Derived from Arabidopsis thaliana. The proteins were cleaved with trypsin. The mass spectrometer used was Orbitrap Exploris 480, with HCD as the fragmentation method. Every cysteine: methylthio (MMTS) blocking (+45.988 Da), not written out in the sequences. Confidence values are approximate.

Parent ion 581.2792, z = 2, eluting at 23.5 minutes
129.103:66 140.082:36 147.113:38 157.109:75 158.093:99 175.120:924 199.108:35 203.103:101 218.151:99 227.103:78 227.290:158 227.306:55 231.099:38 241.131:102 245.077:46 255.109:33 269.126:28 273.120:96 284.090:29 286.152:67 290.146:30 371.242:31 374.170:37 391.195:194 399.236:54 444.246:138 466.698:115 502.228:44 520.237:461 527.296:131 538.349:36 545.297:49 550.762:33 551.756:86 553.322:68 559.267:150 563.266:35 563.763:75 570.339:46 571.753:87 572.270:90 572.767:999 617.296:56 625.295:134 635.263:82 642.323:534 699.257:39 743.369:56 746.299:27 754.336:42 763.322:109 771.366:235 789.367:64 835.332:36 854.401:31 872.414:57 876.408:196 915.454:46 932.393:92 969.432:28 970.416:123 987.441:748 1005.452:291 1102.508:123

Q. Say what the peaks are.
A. y1 +R 175.120 | y2 +D 290.146 | y3 +T 391.195 | y4 +E 520.237 | y5 +D 635.263 | y6 +Q 763.322 | y7 +I 876.408 | y8 +E 1005.452 | b2 +RE 286.152 | b3 +I 399.236 | b4 +Q 527.296 | b5 +D 642.323 | b6 +E 771.366 | b7 +T 872.414 | b8 +D 987.441 | y1-18 157.109 | y1-17 158.093 | y2-17 273.120 | y3-17 374.170 | y4-18 502.228 | y6-17 746.299 | b2-17 269.126 | b5-17 625.295 | b6-17 754.336 | b7-18 854.401 | b8-18 969.432 | b8-17 970.416 | a3 371.242 | a6 743.369 | precursor-18^2 572.270 | precursor-17^2 572.767 | internal ET-28 203.103 | internal ET 231.099 | internal DE 245.077

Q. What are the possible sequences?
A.
- REIQDETDR (prob. 0.99)

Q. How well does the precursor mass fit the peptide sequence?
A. Error +1.4 ppm vs. calculated m/z 581.2784.

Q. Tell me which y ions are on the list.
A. y1, y2, y3, y4, y5, y6, y7 and y8.

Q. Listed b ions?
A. b2, b3, b4, b5, b6, b7 and b8.